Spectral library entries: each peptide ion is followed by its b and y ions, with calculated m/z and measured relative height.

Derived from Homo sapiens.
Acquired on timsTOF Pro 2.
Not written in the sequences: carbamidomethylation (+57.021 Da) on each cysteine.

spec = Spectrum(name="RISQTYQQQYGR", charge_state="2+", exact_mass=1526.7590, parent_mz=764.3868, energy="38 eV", x=np.array([357.224, 586.331, 651.321, 749.394, 877.453, 942.443, 1133.570]), y=np.array([88, 66, 85, 88, 67, 100, 60]), label=["b3", "b5", "y5", "b6", "b7", "y7", "b9"])

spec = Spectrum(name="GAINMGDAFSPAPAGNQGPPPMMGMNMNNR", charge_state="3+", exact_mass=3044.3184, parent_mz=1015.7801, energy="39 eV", x=np.array([356.193, 403.205, 487.233, 534.245, 544.255, 598.246, 646.772, 648.288, 659.282, 695.298, 723.809, 730.319, 779.329, 787.838, 836.350, 844.860, 873.371, 877.387, 957.416, 964.419, 967.391, 992.934, 1041.460, 1061.472, 1084.976, 1098.431, 1132.509, 1158.511, 1194.029, 1195.484, 1229.562, 1280.053, 1292.537, 1300.599, 1357.620, 1389.589, 1402.595, 1446.611, 1471.663, 1599.722, 1656.744, 1688.712]), y=np.array([19, 13, 20, 6, 11, 12, 23, 20, 11, 100, 21, 6, 8, 6, 6, 17, 9, 39, 24, 13, 9, 14, 16, 3, 17, 8, 12, 7, 13, 11, 2, 11, 13, 9, 13, 8, 9, 10, 14, 8, 14, 10]), label=["b4", "y3", "b5", "y4", "b6", "y10(2+)", "y11(2+)", "y5", "b7", "y12(2+)", "y13(2+)", "b8", "y6", "y14(2+)", "y7", "y15(2+)", "y16(2+)", "b9", "y18(2+)", "b10", "y8", "y19(2+)", "y20(2+)", "b11", "y21(2+)", "y9", "b12", "y22(2+)", "y23(2+)", "y10", "b13", "y25(2+)", "y11", "b14", "b15", "y12", "y27(2+)", "y13", "b16", "b17", "b18", "y15"])

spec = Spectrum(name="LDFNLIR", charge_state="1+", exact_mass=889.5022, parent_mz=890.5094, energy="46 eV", x=np.array([288.203, 376.187, 490.230, 603.314, 662.398, 716.398, 777.425]), y=np.array([18, 24, 18, 21, 100, 18, 20]), label=["y2", "b3", "b4", "b5", "y5", "b6", "y6"])

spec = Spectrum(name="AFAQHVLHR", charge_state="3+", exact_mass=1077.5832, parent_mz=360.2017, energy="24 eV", x=np.array([312.178, 331.198, 418.208, 425.262, 504.280, 524.330, 661.389]), y=np.array([49, 100, 31, 27, 74, 45, 41]), label=["y2", "y5(2+)", "b4", "y3", "y8(2+)", "y4", "y5"])

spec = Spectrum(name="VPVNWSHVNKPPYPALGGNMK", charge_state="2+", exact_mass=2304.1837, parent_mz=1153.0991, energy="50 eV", x=np.array([392.196, 506.239, 596.319, 820.410, 950.476, 1144.582, 1161.616]), y=np.array([84, 100, 85, 63, 73, 34, 68]), label=["y3", "y5", "b5", "b7", "y9", "y11", "b10"])